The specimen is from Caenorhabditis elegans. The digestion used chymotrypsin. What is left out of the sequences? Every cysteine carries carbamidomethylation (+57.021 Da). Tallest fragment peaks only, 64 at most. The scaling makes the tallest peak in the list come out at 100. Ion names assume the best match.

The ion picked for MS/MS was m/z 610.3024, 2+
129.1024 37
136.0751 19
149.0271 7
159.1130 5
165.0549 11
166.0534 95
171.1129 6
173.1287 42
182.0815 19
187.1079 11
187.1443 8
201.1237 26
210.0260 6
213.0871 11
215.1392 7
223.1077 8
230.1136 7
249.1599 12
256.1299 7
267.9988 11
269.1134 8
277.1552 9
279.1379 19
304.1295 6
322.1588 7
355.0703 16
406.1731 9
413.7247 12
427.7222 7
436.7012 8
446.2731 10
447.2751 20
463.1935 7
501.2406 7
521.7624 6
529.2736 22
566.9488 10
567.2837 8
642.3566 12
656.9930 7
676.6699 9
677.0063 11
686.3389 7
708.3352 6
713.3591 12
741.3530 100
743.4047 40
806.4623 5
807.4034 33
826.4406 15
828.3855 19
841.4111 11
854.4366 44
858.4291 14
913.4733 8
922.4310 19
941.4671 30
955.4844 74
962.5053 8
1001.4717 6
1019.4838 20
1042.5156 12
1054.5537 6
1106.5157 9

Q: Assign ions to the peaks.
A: 166.0534 = y1 +M[+15.9949], 279.1379 = y2 +I, 708.3352 = y6, 807.4034 = y7 +V, 922.4310 = y8 +D, 1019.4838 = y9 +P, 1106.5157 = y10 +S, 201.1237 = b2 +IS, 941.4671 = b9, 1054.5537 = b10 +I, 215.1392 = y2-CH4SO, 743.4047 = y7-CH4SO, 858.4291 = y8-CH4SO, 955.4844 = y9-CH4SO, 1001.4717 = y9-H2O, 501.2406 = y9-H2O²⁺, 1042.5156 = y10-CH4SO, 173.1287 = a2, 913.4733 = a9

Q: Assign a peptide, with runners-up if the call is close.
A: ISPDVRGSEIM[+15.9949]
Match confidence: highly likely
Alternatives: ISPDVRGESIM[+15.9949] - less likely
The peaks leave doubt about the order of one residue pair.

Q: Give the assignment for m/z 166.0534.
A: The peak at m/z 166.0534 is assigned to y1, which represents the last residue (M), charge 1+.